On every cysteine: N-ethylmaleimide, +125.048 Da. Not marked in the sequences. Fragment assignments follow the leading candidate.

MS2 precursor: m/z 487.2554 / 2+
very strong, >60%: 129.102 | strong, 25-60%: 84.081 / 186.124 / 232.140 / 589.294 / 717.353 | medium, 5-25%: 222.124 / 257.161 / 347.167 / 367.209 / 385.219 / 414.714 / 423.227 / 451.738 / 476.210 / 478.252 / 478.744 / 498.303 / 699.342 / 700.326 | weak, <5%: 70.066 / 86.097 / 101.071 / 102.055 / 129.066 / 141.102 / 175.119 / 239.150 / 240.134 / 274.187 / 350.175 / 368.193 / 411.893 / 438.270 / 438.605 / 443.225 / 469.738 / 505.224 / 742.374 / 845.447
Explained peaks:
m/z 175.119: y1
m/z 232.140: y2
m/z 347.167: y3
m/z 476.210: y4
m/z 589.294: y5
m/z 717.353: y6
m/z 845.447: y7
m/z 423.227: y7^2
m/z 451.738: y8^2
m/z 129.066: b2
m/z 257.161: b3
m/z 385.219: b4
m/z 498.303: b5
m/z 742.374: b7
m/z 699.342: y6-H2O
m/z 700.326: y6-NH3
m/z 350.175: y6-H2O^2
m/z 414.714: y7-NH3^2
m/z 443.225: y8-NH3^2
m/z 239.150: b3-H2O
m/z 240.134: b3-NH3
m/z 367.209: b4-H2O
m/z 368.193: b4-NH3
m/z 101.071: a2
m/z 478.252: precursor-H2O^2
m/z 478.744: precursor-NH3^2
m/z 186.124: internal-GK
m/z 84.081: imm(K-NH3)
m/z 86.097: imm(L/I)
m/z 102.055: imm(E)
Proposed sequence: AGKQLEDGR
Confidence: 0.99
Competing matches: none found
Theoretical neutral mass: 972.4989 Da
Precursor error: -2.7 ppm
Bonds covered: 8 of 8
Peptide ends: one end was not made by the enzyme

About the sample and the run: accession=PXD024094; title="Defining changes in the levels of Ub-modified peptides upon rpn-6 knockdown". Organism(s): Caenorhabditis elegans. Study of how proteasome loss changes ubiquitinated peptides in young adult Caenorhabditis elegans. Day-5 adult worms were fed control vector RNAi or rpn-6 RNAi, and diGly-modified peptides were enriched and quantified label-free. Sample conditions: material: whole worms; genotype: wild type; time: day 5 of adulthood; extract: diGly (K-ε-GG) peptide enrichment; treatment: rpn-6 RNAi. The digesting enzyme was trypsin. Spectra were recorded on Q Exactive HF using HCD fragmentation.